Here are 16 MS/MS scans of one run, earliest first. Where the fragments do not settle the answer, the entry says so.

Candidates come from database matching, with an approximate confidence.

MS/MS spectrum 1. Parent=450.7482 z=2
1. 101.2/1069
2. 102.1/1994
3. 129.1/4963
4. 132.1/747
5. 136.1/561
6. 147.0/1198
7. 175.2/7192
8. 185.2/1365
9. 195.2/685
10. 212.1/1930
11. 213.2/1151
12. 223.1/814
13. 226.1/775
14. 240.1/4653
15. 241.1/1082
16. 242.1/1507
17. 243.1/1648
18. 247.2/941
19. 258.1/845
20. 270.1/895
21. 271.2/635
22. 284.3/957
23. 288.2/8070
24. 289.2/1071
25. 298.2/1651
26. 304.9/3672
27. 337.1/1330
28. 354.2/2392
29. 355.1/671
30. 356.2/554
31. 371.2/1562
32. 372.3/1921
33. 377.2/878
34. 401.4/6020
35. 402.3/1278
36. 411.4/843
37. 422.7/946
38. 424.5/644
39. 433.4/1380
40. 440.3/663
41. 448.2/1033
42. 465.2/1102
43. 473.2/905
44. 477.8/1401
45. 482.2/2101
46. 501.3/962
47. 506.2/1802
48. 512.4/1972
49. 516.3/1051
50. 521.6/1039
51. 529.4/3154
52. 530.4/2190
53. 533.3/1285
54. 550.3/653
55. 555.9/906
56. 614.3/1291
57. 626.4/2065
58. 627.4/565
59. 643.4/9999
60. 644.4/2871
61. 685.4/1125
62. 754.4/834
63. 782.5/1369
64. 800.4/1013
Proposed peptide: QIEGAINR
Match probability: 90%
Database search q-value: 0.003
Species: Methanospirillum hungatei
Assigned peaks: 175.2 is y1, 354.2 is b3-17, 482.2 is b5-17, 371.2 is b3, 242.1 is b2, 101.2 is a1, 473.2 is y4, 754.4 is y7-18, 355.1 is b3-17 M+1

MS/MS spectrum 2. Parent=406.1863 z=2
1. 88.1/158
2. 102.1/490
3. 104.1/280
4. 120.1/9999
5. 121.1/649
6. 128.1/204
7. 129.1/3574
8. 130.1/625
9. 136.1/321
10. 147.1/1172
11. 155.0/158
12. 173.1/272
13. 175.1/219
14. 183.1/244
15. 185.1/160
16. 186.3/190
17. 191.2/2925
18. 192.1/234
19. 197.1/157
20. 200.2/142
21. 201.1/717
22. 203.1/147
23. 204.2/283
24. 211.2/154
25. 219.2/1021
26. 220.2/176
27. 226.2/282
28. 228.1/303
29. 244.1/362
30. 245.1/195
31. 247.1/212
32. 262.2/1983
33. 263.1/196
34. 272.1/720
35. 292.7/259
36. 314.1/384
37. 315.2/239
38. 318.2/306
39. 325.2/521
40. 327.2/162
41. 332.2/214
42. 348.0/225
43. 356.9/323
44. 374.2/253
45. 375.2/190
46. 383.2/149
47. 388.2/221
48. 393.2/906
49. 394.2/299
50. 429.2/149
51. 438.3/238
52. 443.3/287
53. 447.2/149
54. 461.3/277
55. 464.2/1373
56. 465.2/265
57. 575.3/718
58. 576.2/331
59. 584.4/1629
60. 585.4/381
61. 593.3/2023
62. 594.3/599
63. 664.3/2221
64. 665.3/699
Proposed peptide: FAEAMDK
Match probability: 95%
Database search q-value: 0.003
Species: Ruminiclostridium cellulolyticum
Assigned peaks: 129.1 is y1-18, 191.2 is a2, 664.3 is y6, 593.3 is y5, 262.2 is y2, 464.2 is y4, 147.1 is y1, 219.2 is b2, 393.2 is y3, 575.3 is y5-18, 201.1 is b2-18, 594.3 is y5 M+1, 244.1 is y2-18, 394.2 is y3 M+1, 104.1 is immonium M, 465.2 is y4 M+1

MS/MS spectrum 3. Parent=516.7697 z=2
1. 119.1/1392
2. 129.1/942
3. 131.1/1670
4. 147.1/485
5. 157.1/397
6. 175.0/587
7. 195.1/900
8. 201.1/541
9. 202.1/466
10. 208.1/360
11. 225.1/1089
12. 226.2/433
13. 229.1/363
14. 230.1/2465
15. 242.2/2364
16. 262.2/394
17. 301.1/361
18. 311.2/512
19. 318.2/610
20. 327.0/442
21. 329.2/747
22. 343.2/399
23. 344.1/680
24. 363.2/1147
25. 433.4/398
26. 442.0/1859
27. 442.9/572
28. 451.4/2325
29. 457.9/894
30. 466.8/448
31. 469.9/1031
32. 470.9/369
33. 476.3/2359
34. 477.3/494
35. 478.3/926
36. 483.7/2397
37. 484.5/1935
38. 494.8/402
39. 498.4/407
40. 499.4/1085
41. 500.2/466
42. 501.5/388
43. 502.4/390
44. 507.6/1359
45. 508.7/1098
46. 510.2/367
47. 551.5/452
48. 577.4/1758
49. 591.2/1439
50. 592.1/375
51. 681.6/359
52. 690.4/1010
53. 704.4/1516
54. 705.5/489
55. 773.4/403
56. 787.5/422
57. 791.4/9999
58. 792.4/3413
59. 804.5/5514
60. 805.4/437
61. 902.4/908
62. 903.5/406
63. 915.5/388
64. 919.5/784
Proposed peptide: IQSLDTAER
Match probability: 95%
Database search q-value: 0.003
Species: Ruminiclostridium cellulolyticum
Assigned peaks: 791.4 is y7, 792.4 is y7 M+1, 242.2 is b2, 476.3 is y4, 451.4 is y8-18^2+, 704.4 is y6, 591.2 is y5, 225.1 is b2-17, 902.4 is y8-17, 919.5 is y8, 329.2 is b3, 175.0 is y1, 311.2 is b3-18, 477.3 is y4 M+1, 705.5 is y6 M+1, 903.5 is y8-17 M+1, 773.4 is y7-18, 157.1 is y1-18, 592.1 is y5 M+1, 301.1 is a3

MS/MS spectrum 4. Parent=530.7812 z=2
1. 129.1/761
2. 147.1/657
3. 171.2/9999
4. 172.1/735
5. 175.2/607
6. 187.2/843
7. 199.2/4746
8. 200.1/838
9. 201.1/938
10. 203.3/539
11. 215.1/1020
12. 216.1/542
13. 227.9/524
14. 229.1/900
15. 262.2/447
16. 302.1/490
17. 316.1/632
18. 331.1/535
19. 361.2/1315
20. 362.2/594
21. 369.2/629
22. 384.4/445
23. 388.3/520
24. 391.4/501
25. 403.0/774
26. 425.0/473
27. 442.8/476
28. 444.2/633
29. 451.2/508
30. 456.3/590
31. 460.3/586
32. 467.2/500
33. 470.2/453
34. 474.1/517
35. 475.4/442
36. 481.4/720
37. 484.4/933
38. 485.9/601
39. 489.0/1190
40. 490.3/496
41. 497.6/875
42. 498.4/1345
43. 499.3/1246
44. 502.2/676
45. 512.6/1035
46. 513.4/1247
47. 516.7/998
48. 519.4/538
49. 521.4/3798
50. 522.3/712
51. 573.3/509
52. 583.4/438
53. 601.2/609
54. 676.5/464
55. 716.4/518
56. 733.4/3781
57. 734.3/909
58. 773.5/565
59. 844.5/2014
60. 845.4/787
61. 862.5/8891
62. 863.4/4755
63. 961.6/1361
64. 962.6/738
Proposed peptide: VVEGTDVVDK
Match probability: 99%
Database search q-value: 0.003
Species: Nitratidesulfovibrio vulgaris
Assigned peaks: 171.2 is a2, 862.5 is y8, 863.4 is y8 M+1, 199.2 is b2, 521.4 is precursor-18^2+, 733.4 is y7, 844.5 is y8-18, 961.6 is y9, 361.2 is y3, 734.3 is y7 M+1, 129.1 is y1-18, 962.6 is y9 M+1, 147.1 is y1, 601.2 is b6, 460.3 is y4, 716.4 is y7-17, 676.5 is y6, 262.2 is y2, 583.4 is b6-18

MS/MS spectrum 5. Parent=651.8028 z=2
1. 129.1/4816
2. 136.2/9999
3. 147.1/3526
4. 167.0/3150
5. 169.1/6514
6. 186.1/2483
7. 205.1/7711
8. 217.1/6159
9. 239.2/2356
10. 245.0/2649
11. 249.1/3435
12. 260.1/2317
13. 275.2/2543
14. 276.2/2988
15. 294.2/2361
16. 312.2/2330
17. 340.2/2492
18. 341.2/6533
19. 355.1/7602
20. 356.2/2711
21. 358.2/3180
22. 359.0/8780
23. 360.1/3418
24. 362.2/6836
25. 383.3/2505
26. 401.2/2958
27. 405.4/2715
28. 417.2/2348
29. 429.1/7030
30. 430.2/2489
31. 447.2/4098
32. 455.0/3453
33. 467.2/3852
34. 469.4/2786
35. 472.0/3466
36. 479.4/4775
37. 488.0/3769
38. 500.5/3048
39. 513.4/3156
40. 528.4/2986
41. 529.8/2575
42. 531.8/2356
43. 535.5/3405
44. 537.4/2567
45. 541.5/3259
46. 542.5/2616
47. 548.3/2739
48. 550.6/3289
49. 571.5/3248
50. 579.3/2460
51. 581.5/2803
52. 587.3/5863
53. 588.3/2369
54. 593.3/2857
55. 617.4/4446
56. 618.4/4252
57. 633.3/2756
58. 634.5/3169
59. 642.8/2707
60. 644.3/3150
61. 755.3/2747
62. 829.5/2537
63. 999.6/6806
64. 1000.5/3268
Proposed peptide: no reliable match

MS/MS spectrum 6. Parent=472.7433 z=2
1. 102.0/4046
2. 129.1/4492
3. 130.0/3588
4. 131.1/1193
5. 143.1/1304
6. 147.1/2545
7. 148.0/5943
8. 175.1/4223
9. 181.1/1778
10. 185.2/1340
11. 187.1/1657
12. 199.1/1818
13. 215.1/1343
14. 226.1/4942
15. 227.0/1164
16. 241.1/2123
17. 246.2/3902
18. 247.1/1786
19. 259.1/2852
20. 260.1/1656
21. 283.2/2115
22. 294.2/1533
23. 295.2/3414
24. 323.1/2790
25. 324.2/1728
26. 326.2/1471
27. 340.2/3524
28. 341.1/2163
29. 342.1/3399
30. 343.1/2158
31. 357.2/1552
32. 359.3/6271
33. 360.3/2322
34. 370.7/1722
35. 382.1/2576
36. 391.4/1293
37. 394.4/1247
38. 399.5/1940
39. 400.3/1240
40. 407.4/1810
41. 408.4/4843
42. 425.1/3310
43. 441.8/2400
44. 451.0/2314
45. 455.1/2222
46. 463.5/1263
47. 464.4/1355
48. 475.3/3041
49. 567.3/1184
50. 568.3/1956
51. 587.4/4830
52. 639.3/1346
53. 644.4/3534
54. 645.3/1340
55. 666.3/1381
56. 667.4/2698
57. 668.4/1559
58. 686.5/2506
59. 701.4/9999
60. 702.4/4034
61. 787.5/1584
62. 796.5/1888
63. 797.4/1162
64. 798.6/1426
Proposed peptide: ENGGIDLAR
Match probability: 99%
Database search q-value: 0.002
Species: Nitratidesulfovibrio vulgaris
Assigned peaks: 701.4 is y7, 359.3 is y3, 226.1 is b2-18, 408.4 is y8^2+, 587.4 is y5, 175.1 is y1, 102.0 is a1, 702.4 is y7 M+1, 246.2 is y2, 644.4 is y6, 283.2 is b3-18, 568.3 is b6-18, 294.2 is y5^2+, 645.3 is y6 M+1

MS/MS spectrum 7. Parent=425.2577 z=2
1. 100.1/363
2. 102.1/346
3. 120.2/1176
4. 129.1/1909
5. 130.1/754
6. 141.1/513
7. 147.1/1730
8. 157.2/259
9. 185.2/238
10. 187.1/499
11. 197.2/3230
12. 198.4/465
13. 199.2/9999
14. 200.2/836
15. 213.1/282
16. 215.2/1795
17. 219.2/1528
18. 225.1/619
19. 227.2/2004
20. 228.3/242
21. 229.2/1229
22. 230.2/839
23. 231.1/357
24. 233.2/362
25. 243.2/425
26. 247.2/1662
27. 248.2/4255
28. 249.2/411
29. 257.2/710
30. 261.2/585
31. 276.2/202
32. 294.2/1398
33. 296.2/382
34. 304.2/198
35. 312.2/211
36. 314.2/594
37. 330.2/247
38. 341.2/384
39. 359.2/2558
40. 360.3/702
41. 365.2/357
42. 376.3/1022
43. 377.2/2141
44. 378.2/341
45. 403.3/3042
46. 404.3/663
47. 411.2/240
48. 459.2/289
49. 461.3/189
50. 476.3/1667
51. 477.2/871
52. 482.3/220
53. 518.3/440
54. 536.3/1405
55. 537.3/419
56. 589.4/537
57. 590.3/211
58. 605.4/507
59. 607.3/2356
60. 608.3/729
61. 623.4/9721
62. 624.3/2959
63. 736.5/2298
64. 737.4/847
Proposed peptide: IIFVETK
Match probability: 98%
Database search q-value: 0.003
Species: Ruminiclostridium cellulolyticum
Assigned peaks: 199.2 is a2, 623.4 is y5, 248.2 is y2, 624.3 is y5 M+1, 359.2 is y3-18, 736.5 is y6, 377.2 is y3, 227.2 is b2, 129.1 is y1-18, 147.1 is y1, 476.3 is y4, 120.2 is immonium F, 737.4 is y6 M+1, 360.3 is y3-18 M+1, 605.4 is y5-18, 378.2 is y3 M+1, 459.2 is y4-17, 312.2 is y5^2+

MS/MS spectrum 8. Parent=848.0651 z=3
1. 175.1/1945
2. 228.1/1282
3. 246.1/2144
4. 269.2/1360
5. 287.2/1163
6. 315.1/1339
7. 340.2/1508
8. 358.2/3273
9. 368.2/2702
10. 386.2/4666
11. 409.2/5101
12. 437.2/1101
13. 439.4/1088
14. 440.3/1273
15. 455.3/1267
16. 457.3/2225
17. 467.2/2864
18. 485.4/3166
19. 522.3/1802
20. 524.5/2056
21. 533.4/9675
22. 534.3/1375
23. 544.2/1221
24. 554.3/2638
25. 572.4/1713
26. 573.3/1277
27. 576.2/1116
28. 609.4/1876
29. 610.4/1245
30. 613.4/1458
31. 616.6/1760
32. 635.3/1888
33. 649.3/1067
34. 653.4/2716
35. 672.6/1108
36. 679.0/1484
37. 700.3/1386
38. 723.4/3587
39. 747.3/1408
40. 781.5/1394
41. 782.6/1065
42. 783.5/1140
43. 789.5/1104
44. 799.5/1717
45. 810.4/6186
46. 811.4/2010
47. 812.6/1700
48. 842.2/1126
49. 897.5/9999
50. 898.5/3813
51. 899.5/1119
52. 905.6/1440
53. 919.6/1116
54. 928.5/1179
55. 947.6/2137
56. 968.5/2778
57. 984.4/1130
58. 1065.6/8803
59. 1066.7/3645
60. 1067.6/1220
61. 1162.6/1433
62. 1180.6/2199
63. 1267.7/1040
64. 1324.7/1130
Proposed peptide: no confident match

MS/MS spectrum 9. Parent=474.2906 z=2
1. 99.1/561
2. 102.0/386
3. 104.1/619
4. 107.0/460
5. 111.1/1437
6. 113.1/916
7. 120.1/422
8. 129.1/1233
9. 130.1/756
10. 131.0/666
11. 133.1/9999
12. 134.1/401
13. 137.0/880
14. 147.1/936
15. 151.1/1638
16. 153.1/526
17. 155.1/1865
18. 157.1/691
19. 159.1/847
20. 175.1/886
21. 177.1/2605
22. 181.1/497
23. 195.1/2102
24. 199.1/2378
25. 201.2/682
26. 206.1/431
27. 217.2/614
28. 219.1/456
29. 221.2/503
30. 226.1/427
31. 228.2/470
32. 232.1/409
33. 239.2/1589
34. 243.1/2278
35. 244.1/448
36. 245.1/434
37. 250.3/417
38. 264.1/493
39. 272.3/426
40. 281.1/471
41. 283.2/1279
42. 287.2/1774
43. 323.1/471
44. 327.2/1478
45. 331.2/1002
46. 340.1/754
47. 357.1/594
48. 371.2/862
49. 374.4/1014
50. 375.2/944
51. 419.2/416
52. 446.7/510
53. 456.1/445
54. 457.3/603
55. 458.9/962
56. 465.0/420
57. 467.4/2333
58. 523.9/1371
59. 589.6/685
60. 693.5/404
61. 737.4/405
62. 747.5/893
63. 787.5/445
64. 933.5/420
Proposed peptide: no peptide assigned

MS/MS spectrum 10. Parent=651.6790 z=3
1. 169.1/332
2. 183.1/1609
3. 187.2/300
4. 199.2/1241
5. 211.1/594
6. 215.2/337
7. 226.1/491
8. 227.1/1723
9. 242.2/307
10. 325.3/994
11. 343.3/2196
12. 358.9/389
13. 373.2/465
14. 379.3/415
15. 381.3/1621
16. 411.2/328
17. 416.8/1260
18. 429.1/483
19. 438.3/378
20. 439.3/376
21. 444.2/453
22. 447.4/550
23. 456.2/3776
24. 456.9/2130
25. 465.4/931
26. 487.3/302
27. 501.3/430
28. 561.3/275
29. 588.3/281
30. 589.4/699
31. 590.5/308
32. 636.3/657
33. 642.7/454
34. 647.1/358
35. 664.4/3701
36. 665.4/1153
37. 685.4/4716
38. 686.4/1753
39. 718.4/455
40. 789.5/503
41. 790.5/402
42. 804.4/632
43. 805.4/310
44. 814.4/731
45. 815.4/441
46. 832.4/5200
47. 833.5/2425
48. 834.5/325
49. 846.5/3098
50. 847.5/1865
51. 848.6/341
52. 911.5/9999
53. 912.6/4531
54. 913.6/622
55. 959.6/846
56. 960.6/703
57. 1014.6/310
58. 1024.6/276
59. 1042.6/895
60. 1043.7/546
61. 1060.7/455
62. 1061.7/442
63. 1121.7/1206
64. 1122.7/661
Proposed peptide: unknown

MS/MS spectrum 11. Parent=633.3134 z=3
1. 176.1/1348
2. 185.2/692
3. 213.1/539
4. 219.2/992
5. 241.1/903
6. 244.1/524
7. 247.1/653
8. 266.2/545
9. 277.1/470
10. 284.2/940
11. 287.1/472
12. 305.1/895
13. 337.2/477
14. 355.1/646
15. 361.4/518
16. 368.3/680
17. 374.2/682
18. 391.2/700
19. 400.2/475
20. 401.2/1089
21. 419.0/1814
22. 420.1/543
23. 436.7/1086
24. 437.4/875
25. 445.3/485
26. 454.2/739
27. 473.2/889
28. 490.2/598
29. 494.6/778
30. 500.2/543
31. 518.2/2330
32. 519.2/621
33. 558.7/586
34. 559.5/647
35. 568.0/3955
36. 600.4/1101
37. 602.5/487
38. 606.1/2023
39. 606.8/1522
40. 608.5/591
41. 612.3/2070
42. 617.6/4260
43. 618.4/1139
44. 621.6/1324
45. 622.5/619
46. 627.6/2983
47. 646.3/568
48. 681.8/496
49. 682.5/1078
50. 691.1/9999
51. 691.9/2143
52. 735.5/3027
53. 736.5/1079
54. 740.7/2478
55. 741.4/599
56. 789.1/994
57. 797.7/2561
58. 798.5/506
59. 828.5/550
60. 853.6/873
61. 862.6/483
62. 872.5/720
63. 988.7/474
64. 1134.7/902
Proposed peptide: none found

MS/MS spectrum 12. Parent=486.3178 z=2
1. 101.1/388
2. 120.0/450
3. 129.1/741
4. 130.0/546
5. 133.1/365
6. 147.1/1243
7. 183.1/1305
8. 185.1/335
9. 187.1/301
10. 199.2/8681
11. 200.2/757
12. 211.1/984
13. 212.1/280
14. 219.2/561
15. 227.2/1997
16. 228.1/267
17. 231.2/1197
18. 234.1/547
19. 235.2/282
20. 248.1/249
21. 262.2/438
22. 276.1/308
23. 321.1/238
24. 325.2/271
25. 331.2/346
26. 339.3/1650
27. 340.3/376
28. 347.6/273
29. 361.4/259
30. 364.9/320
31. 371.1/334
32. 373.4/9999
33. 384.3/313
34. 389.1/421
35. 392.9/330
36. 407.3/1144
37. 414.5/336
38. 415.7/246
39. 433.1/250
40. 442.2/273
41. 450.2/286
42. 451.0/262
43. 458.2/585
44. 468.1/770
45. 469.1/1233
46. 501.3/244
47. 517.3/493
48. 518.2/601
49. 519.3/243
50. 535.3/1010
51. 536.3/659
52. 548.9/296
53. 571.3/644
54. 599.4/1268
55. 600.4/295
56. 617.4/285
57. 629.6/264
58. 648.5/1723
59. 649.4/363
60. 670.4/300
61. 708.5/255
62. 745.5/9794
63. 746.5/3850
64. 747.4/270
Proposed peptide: IIPLQFLK
Match probability: 85%
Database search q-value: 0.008
Species: Ruminiclostridium cellulolyticum
Assigned peaks: 373.4 is y6^2+, 745.5 is y6, 199.2 is a2, 746.5 is y6 M+1, 227.2 is b2, 648.5 is y5, 147.1 is y1, 407.3 is y3, 535.3 is y4, 129.1 is y1-18, 120.0 is immonium F, 649.4 is y5 M+1

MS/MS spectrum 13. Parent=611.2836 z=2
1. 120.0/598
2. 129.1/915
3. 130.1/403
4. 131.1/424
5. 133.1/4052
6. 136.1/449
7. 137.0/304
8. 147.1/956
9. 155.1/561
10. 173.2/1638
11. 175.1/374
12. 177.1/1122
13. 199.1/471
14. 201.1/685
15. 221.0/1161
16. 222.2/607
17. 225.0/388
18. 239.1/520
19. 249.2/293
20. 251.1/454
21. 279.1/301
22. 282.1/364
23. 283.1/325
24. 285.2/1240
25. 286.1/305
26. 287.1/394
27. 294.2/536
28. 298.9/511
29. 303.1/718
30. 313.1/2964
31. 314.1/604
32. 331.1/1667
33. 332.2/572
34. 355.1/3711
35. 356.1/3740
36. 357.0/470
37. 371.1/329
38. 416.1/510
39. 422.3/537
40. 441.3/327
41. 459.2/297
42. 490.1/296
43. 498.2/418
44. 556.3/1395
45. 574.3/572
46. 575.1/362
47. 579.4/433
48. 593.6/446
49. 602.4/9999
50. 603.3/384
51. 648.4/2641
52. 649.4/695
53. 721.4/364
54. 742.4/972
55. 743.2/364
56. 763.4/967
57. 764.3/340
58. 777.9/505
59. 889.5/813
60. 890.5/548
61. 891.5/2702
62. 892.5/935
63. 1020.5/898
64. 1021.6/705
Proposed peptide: unidentified

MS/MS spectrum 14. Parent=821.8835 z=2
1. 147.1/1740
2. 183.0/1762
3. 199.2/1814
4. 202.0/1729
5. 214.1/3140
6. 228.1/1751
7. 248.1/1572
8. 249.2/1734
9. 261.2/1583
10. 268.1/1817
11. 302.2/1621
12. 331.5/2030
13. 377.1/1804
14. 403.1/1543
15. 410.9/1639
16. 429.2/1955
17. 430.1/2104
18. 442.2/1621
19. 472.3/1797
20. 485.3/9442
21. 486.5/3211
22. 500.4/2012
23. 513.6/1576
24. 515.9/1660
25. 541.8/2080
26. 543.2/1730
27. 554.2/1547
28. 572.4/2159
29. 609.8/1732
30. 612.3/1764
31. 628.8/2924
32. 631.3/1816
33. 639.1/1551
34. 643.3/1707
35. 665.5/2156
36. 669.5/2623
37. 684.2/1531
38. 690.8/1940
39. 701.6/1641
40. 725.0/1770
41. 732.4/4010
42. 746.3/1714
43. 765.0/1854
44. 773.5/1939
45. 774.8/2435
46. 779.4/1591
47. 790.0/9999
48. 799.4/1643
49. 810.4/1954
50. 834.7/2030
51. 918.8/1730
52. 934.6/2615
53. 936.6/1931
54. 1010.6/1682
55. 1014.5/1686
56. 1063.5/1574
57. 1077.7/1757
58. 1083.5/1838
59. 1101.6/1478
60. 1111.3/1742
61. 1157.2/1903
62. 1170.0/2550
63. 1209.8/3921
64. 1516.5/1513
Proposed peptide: none found

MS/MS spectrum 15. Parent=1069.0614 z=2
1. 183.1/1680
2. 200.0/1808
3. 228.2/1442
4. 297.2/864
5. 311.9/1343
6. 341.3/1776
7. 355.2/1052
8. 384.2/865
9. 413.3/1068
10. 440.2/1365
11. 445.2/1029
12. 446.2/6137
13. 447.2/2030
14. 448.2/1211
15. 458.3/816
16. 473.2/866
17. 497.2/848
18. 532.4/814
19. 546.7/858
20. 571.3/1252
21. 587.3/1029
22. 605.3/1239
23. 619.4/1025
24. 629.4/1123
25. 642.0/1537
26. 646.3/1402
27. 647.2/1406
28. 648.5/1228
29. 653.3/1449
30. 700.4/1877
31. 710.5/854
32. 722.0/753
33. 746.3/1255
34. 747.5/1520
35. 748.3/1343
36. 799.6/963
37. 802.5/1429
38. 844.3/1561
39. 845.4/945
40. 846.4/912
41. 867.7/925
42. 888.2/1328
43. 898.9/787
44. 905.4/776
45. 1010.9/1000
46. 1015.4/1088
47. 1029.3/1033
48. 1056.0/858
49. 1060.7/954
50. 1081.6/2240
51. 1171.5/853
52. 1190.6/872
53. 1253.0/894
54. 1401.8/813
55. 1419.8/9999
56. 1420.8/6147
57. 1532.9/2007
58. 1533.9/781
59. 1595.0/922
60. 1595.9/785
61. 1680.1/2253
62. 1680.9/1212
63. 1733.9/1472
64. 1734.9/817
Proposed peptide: AGETVFLPAAVGEYTVSGQLK
Match probability: 90%
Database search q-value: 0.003
Species: Ruminiclostridium cellulolyticum
Assigned peaks: 1419.8 is y14, 1420.8 is y14 M+1, 1680.1 is y16, 1081.6 is y10, 1532.9 is y15, 700.4 is b7-18, 341.3 is b4-18, 440.2 is b5-18, 605.3 is b6, 1680.9 is y16 M+1, 445.2 is y4, 587.3 is b6-18, 710.5 is y14^2+, 458.3 is b5, 532.4 is y5, 1401.8 is y14-18, 1533.9 is y15 M+1

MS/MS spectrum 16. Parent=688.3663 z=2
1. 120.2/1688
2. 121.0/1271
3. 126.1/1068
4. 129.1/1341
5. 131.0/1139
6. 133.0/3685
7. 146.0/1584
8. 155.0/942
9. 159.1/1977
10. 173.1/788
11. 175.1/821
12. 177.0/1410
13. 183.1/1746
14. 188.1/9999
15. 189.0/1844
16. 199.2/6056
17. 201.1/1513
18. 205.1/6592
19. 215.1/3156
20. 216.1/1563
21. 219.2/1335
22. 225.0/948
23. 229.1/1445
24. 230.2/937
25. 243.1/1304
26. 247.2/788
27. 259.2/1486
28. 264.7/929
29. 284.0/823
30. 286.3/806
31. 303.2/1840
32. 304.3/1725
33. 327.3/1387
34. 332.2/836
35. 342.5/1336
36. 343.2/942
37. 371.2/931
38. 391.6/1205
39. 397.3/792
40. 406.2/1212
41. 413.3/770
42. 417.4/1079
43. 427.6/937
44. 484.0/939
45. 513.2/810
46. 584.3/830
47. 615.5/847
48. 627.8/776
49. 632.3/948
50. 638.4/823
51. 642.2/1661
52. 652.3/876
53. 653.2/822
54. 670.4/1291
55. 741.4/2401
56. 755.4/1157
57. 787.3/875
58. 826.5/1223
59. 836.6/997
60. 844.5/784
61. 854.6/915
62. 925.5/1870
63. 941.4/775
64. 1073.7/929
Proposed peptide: VEGIGGEVLAFVW
Match probability: 98%
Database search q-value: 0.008
Species: Ruminiclostridium cellulolyticum
Assigned peaks: 205.1 is y1, 741.4 is b8, 159.1 is immonium W, 925.5 is b10, 642.2 is b7, 201.1 is a2, 229.1 is b2, 371.2 is a4, 854.6 is b9, 513.2 is b6

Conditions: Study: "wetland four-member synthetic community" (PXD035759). Experimental condition: organism: Ruminiclostridium cellulolyticum + Desulfovibrio vulgaris + Methanospirillum hungatei + Methanosaeta concilii; strain: H10 + Hildenborough + JF-1 + GP6; material: cells (quad-culture cell pellet); medium: modified VM medium with 10 g/L cellulose. Cleavage enzyme: trypsin. Acquisition: HCD on LTQ Orbitrap Elite. Expect fragment mass errors of up to 0.5 m/z.